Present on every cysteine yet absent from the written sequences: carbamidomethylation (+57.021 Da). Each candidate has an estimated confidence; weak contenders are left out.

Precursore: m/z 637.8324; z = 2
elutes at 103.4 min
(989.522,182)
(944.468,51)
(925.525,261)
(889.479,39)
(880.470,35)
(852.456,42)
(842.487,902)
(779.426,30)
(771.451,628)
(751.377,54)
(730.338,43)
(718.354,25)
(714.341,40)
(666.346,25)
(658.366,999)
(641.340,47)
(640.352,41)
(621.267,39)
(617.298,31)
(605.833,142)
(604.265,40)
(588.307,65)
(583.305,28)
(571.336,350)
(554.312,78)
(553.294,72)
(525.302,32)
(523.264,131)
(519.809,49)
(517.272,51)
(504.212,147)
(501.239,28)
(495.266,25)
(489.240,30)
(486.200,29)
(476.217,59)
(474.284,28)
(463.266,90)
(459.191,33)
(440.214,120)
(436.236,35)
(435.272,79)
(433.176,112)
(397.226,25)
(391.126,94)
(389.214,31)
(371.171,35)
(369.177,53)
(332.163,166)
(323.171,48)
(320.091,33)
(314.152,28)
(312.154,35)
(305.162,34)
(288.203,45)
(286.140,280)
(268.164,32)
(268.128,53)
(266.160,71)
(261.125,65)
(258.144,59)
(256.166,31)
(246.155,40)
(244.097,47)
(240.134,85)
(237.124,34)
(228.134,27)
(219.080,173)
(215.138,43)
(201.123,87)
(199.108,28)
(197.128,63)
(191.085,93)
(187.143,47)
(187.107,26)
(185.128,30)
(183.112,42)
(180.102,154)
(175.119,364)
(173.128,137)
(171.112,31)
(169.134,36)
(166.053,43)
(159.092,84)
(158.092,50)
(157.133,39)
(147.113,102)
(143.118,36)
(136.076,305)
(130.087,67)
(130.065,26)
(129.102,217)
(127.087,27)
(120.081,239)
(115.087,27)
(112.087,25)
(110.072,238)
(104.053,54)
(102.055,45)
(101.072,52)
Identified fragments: 175.119: y(1) +R, 288.203: y(2) +I, 474.284: y(3) +W, 571.336: y(4) +P, 658.366: y(5) +S, 771.451: y(6) +I, 842.487: y(7) +A, 989.522: y(8) +M(+15.99), 495.266: y(8)(2+), 286.140: b(3) +GDI, 433.176: b(4) +M(+15.99), 504.212: b(5) +A, 617.298: b(6) +I, 158.092: y(1)-NH3, 554.312: y(4)-NH3, 640.352: y(5)-H2O, 641.340: y(5)-NH3, 925.525: y(8)-CH4SO, 463.266: y(8)-CH4SO(2+), 268.128: b(3)-H2O, 369.177: b(4)-CH4SO, 440.214: b(5)-CH4SO, 486.200: b(5)-H2O, 258.144: a(3), 476.217: a(5), 605.833: precursor-CH4SO(2+), 157.133: int AI-CO, 173.128: int IS-CO, 183.112: int IS-H2O, 185.128: int AI, 191.085: int M(+15.99)A-CO, 201.123: int IS, 219.080: int M(+15.99)A, 261.125: int IM(+15.99), 332.163: int IM(+15.99)A, 371.171: int SPW, 397.226: int PWI, 104.053: imm(M), 112.087: imm(R-NH3), 159.092: imm(W)
Best match: GDIM(+15.99)AISPWIR [99%]
Formula: C57H91N15O16S
Calculated monoisotopic mass: 1273.6489 Da
Intensity explained: 63%
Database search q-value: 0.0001
Protein match: Solute carrier family 23 member 1 (Slc23a1, Q9Z2J0)
Location: 301-311
Species: Mus musculus
Order not fixed by the main ion series: G1-I3

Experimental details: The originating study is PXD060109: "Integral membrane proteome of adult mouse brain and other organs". Species sampled: Mus musculus. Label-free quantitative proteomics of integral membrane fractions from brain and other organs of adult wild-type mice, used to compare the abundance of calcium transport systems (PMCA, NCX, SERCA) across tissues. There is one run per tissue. Sample details: genotype: wild type; material: kidney; extract: integral membrane fraction (carbonate-extracted); time: adult. Enzymatic digestion was performed using trypsin.